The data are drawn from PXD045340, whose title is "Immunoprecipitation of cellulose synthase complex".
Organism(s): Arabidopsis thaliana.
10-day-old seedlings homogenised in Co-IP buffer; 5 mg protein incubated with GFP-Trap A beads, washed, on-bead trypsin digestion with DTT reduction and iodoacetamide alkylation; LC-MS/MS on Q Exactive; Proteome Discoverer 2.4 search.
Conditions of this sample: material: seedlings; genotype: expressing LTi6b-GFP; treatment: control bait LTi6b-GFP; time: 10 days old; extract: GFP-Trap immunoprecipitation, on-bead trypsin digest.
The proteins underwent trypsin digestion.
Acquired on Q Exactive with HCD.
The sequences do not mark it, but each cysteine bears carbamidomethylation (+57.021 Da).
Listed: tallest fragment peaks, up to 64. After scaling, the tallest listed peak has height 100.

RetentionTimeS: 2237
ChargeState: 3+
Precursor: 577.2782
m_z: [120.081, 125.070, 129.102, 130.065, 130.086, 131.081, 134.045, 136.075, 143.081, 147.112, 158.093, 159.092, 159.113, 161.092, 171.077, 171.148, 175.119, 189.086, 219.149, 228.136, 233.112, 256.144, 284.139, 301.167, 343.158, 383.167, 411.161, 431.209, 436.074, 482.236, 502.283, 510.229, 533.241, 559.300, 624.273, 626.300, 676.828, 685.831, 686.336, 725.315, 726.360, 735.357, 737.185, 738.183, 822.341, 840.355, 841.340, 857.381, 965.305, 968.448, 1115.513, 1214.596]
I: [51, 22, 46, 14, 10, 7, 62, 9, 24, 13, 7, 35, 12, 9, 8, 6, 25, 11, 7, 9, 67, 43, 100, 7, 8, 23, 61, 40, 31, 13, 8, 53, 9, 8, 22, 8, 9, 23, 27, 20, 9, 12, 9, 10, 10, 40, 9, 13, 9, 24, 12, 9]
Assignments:
134.05  y1
233.11  y2
411.16  b4
510.23  b5
624.27  b6
725.32  b7
840.36  b8
968.45  b9
533.24  b10^2
626.30  b11^2
822.34  b8-H2O
131.08  a2
383.17  a4
482.24  a5
256.14  int. PW-CO
284.14  int. PW
431.21  int. PWF
559.30  int. KPWF
120.08  immonium F
159.09  immonium W
Proposed peptide: ASDHVNTDKPWFVVD (0.99)
PTMs: none; Molecular formula: C78H112N20O25; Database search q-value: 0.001; Organism: Arabidopsis thaliana; Residues whose order the peaks leave open: A1-H4, F12-V13